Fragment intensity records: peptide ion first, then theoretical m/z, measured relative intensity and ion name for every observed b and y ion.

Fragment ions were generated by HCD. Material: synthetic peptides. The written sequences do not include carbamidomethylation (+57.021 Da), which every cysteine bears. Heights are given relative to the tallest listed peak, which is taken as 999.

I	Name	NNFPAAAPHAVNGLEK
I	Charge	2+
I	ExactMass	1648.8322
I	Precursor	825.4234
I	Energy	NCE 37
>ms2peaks
#1 147.113[60] = y1
#2 229.093[999] = b2
#3 276.155[80] = y2
#4 376.162[310] = b3
#5 389.239[10] = y3
#6 434.238[60] = y8(2+)
#7 446.261[50] = y4
#8 473.214[10] = b4
#9 482.764[60] = y9(2+)
#10 496.241[10] = b10(2+)
#11 560.304[150] = y5
#12 589.320[20] = y12(2+)
#13 637.846[70] = y13(2+)
#14 659.372[120] = y6
#15 730.409[210] = y7
#16 867.468[100] = y8
#17 964.521[480] = y9
#18 1035.558[90] = y10
#19 1106.595[60] = y11
#20 1177.632[80] = y12
#21 1274.685[230] = y13
#22 1421.754[10] = y14
//

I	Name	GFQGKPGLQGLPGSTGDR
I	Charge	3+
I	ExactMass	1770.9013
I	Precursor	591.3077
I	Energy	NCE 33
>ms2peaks
#1 175.119[110] = y1
#2 205.097[60] = b2
#3 333.156[30] = b3
#4 345.164[290] = y7(2+)
#5 347.167[20] = y3
#6 390.177[20] = b4
#7 448.215[20] = y4
#8 485.759[10] = b10(2+)
#9 518.272[10] = b5
#10 535.247[60] = y5
#11 590.827[30] = b12(2+)
#12 592.269[190] = y6
#13 627.826[100] = y13(2+)
#14 689.321[999] = y7
#15 691.873[20] = y14(2+)
#16 720.384[50] = y15(2+)
#17 784.413[20] = y16(2+)
#18 785.430[30] = b8
#19 802.405[20] = y8
#20 859.427[110] = y9
#21 970.510[140] = b10
#22 987.485[20] = y10
#23 1083.595[40] = b11
#24 1157.591[20] = y12
#25 1254.644[70] = y13
//

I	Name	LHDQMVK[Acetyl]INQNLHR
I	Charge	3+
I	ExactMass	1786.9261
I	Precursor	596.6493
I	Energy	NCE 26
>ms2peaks
#1 175.119[240] = y1
#2 251.150[729] = b2
#3 270.156[20] = y4(2+)
#4 312.178[210] = y2
#5 334.185[90] = y5(2+)
#6 366.177[120] = b3
#7 391.207[180] = y6(2+)
#8 425.262[120] = y3
#9 447.729[260] = b7(2+)
#10 494.236[100] = b4
#11 532.802[200] = y8(2+)
#12 539.305[220] = y4
#13 561.292[30] = b9(2+)
#14 582.336[90] = y9(2+)
#15 625.276[200] = b5
#16 647.856[40] = y10(2+)
#17 667.363[220] = y5
#18 711.885[110] = y11(2+)
#19 724.345[340] = b6
#20 769.399[999] = y12(2+)
#21 781.406[779] = y6
#22 807.414[50] = b13(2+)
#23 1007.534[140] = b8
#24 1064.596[160] = y8
#25 1163.664[30] = y9
//

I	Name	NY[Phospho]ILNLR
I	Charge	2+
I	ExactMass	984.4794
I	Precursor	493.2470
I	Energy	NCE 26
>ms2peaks
#1 175.119[120] = y1
#2 288.203[170] = y2
#3 358.080[849] = b2
#4 402.246[519] = y3
#5 471.164[290] = b3
#6 515.330[829] = y4
#7 584.248[60] = b4
#8 628.414[999] = y5
#9 698.291[20] = b5
#10 871.444[480] = y6
//

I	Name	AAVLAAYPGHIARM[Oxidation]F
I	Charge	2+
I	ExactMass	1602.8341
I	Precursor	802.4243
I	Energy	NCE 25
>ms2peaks
#1 143.081[20] = b2
#2 242.150[290] = b3
#3 355.234[210] = b4
#4 426.271[260] = b5
#5 469.223[30] = y3
#6 472.742[80] = y8(2+)
#7 476.256[20] = b10(2+)
#8 497.308[400] = b6
#9 540.260[80] = y4
#10 554.274[80] = y9(2+)
#11 589.792[70] = y10(2+)
#12 625.311[120] = y11(2+)
#13 646.367[40] = b13(2+)
#14 653.344[60] = y5
#15 660.372[180] = b7
#16 681.853[230] = y12(2+)
#17 719.885[50] = b14(2+)
#18 731.387[100] = y13(2+)
#19 766.906[20] = y14(2+)
#20 790.403[30] = y6
#21 847.424[50] = y7
#22 944.477[999] = y8
#23 951.505[40] = b10
#24 1064.589[40] = b11
#25 1107.540[290] = y9
#26 1135.626[20] = b12
#27 1178.578[260] = y10
#28 1249.615[180] = y11
#29 1291.727[10] = b13
#30 1362.699[40] = y12
//

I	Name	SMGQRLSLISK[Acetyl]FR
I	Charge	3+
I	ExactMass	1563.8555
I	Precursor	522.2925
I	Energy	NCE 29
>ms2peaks
#1 219.080[40] = b2
#2 290.166[20] = y4(2+)
#3 322.187[20] = y2
#4 346.708[20] = y5(2+)
#5 380.692[10] = b7(2+)
#6 437.234[10] = b8(2+)
#7 492.293[40] = y3
#8 579.325[270] = y4
#9 581.359[20] = y9(2+)
#10 645.388[40] = y10(2+)
#11 673.345[10] = b6
#12 673.899[999] = y11(2+)
#13 692.409[110] = y5
#14 739.419[50] = y12(2+)
#15 760.377[50] = b7
#16 805.493[20] = y6
#17 873.461[130] = b8
#18 892.525[20] = y7
#19 986.545[10] = b9
//